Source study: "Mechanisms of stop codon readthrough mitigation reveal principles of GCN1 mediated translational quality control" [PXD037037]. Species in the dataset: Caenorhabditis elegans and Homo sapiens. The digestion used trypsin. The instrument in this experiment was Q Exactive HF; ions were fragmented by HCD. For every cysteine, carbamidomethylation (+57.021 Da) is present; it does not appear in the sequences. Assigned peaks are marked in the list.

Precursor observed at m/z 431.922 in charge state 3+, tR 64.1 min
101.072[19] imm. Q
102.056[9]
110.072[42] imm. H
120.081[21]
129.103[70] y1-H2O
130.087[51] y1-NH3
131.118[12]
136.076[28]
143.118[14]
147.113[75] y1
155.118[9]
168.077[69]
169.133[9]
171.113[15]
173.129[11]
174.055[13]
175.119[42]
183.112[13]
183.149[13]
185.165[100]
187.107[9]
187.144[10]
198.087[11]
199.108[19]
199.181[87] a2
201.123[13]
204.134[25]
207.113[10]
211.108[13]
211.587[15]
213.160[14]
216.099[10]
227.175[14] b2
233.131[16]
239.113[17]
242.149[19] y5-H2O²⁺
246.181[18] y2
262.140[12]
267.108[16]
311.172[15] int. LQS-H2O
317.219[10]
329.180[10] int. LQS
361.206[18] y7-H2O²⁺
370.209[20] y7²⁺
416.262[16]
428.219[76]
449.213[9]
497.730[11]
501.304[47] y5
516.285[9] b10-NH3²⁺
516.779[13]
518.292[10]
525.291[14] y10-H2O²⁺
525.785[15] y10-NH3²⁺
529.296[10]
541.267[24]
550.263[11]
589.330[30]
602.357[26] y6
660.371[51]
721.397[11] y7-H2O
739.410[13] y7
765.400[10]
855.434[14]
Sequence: LLQSIHTPGTVK
P(correct): 99%
PTMs: none
Intensity explained: 40%
Bonds covered: 6 of 11
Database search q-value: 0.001
Protein: Small-subunit processome (CELE_F27C1.6, P91280)
Protein positions: 15-26
Organism: Caenorhabditis elegans
Neutral mass: 1292.744 Da
Residues the ladder does not order: Q3-I5, P8-T10